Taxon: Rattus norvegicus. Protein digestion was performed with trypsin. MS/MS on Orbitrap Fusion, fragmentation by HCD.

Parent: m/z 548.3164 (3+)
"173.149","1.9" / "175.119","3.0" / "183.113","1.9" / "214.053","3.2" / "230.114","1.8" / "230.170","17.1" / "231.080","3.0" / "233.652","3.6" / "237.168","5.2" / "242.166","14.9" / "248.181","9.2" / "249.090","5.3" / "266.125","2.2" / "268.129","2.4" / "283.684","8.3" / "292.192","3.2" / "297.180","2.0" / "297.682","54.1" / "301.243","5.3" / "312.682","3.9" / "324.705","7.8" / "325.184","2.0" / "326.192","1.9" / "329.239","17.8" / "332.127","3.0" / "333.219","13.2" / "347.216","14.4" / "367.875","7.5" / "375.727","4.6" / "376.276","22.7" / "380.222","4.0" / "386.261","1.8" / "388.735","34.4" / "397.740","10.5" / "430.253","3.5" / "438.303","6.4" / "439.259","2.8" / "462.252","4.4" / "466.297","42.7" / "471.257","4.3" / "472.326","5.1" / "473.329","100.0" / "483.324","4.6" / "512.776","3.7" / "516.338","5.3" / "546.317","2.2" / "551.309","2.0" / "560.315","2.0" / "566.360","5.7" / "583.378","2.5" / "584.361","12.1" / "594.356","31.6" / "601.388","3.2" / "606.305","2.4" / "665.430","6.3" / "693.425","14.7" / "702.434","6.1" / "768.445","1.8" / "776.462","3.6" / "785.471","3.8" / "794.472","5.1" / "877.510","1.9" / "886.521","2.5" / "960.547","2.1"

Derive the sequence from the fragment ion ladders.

The precursor appears at m/z 548.3164 with charge 3+; its neutral mass is 1641.927 Da.

The y series goes from the C-terminus, and its starting value is water plus a proton (19.018):
y1 376.276: +357.258 = K(+229.16)
y2 473.329: +97.053 = P
y3 601.388: +128.059 = Q
y4 702.434: +101.046 = T
The gap from the last y ion to the whole peptide (MH+) is 940.50, which corresponds to an unresolved gap

b ions in order from the N-terminus, measured from a proton (1.007):
b1 329.239: +328.232 = V with the terminal +229.16
b2 466.297: +137.058 = H
b3 594.356: +128.059 = Q
b4 693.425: +99.069 = V
b5 794.472: +101.047 = T

b 794.472 plus y 702.434 differs from the neutral mass plus two protons by 147.04 = M(+15.99)

The matching peptide is [TMT6plex]-VHQVTM[Oxidation]TQPK[TMT6plex]; 1641.928 Da is its calculated mass.

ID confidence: 0.99
Marked peaks: 230.114 int TQ, 230.170 whole tag, 231.080 int TM[Oxidation]-H2O, 233.652 b2^2, 237.168 y2^2, 249.090 int TM[Oxidation], 266.125 int HQ, 297.682 b3^2, 301.243 a1, 329.239 b1, 347.216 b4^2, 376.276 y1, 388.735 b5-H2O^2, 397.740 b5^2, 438.303 a2, 462.252 b6-H2O^2, 466.297 b2, 471.257 b6^2, 473.329 y2, 512.776 b7-H2O^2, 566.360 a3, 583.378 y3-H2O, 584.361 y3-NH3, 594.356 b3, 601.388 y3, 665.430 a4, 693.425 b4, 702.434 y4, 776.462 b5-H2O, 785.471 y5-CH4SO, 794.472 b5, 877.510 b6-CH4SO, 886.521 y6-CH4SO